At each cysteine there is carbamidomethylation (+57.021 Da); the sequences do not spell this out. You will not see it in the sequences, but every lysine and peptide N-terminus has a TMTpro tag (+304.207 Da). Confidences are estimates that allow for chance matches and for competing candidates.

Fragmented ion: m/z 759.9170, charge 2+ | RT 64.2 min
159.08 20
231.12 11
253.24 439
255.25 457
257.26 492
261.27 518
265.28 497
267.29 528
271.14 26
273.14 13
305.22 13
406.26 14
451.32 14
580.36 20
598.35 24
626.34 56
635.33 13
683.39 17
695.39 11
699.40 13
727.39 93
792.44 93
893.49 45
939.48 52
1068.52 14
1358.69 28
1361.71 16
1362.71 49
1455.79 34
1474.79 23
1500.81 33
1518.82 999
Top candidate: TGYTPDEK
Match confidence: 90%
Formula: C55[13C]14H109N11[15N]4O22; Precursor mass error: -1.9 ppm; Bonds covered: 6 of 7; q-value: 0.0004; Precursor neutral mass: 1517.819 Da; Residues the ladder does not order: G2-Y3
Ion assignments:
305.22 intact tag
406.26 b1
451.32 y1
580.36 y2
598.35 a3
626.34 b3
695.39 y3
699.40 a4
727.39 b4
792.44 y4
893.49 y5
939.48 b6
1068.52 b7
1518.82 precursor

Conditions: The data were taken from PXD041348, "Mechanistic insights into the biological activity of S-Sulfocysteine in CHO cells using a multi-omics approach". Organism(s): Cricetulus griseus. Enzyme: trypsin. MS used: timsTOF Pro.